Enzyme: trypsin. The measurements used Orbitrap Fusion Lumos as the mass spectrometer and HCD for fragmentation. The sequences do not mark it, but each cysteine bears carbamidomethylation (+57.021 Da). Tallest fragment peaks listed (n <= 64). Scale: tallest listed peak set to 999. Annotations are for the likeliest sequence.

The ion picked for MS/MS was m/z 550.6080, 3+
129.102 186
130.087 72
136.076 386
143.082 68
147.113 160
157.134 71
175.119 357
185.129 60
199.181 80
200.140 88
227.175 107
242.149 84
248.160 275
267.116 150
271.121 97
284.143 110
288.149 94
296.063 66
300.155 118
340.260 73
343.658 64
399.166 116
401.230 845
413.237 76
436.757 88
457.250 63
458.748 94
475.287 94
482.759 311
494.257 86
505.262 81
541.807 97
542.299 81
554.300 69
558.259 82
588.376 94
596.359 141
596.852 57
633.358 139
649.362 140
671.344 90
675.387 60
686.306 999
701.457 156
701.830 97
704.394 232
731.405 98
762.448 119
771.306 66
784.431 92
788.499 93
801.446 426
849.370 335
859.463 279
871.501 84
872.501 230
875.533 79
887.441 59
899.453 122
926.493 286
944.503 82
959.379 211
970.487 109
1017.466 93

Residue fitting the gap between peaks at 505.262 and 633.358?
For a gap of 128.096, the match is lysine (K), with residue mass 128.095.

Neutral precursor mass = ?
1648.802 Da, where the mass equals 3 times (m/z − 1.00728).

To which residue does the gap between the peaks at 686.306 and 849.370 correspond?
With a residue mass of 163.063, tyrosine (Y) matches the gap of 163.064.

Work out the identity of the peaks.
129.102 (y1-H2O) | 130.087 (y1-NH3) | 136.076 (immonium Y) | 147.113 (y1) | 200.140 (internal AK) | 248.160 (y2) | 271.121 (b2-NH3) | 288.149 (b2) | 343.658 (b5++) | 399.166 (internal PWD) | 401.230 (y7++) | 482.759 (y8++) | 505.262 (y4) | 633.358 (y5) | 686.306 (b5) | 701.830 (b11++) | 704.394 (y6) | 801.446 (y7) | 849.370 (b6) | 1017.466 (b8)

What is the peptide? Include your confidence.
#1 MRPWDYPAKQETK (99%)

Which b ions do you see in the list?
b2, b5, b6, b8 and b11.